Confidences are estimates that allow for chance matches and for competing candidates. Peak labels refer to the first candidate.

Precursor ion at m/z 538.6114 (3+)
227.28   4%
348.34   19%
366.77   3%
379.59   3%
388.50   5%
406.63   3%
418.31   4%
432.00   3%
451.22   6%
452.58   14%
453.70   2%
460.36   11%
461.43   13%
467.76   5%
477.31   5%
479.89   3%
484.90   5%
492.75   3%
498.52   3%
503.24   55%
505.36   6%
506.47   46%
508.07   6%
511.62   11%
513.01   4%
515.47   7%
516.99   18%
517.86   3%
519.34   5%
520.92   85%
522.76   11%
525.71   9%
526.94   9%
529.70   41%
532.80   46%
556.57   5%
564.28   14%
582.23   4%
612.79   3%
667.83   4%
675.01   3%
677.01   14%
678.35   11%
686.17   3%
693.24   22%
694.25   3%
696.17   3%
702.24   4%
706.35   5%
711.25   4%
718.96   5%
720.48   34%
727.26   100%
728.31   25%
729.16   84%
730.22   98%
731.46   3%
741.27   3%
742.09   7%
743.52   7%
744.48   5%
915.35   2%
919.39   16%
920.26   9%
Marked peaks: {"477.31": "y4", "564.28": "y5 +S", "693.24": "y6 +E", "919.39": "y8 +PE", "460.36": "y8²⁺", "348.34": "b3²⁺ +(+304.21)-FSR", "461.43": "b5²⁺ +PE", "525.71": "b6²⁺ +E", "612.79": "b8²⁺ +SS", "677.01": "b9²⁺ +Q", "720.48": "b10²⁺ +S", "678.35": "b3-NH3", "516.99": "b6-H2O²⁺", "532.80": "prec-H2O³⁺", "694.25": "y6 isotope", "920.26": "y8 isotope"}
Top candidate: (+304.21)-FSRPEESSQSR
Posterior probability: 99%
Mods: a TMTpro tag on the N-terminus; Theoretical neutral mass: 1612.8130 Da; Bonds covered: 7 of 10; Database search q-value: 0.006; Source protein: Sacsin (SACS, Q9NZJ4); Organism: Homo sapiens; Neutral mass: 1612.812 Da; Order not shown by the fragments: F1-R3, P4-E5

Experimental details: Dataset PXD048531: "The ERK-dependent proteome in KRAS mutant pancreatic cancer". Organism: Homo sapiens. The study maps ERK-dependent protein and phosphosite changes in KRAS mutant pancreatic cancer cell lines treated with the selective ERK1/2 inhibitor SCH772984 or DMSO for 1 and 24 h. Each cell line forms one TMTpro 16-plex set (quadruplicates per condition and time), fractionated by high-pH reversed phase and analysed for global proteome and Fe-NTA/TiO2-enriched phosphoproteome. Peptides were produced with trypsin as the protease. Mass spectrometer: Orbitrap Fusion Lumos. Fragmentation method: CID. Fragment tolerance: 0.5 m/z.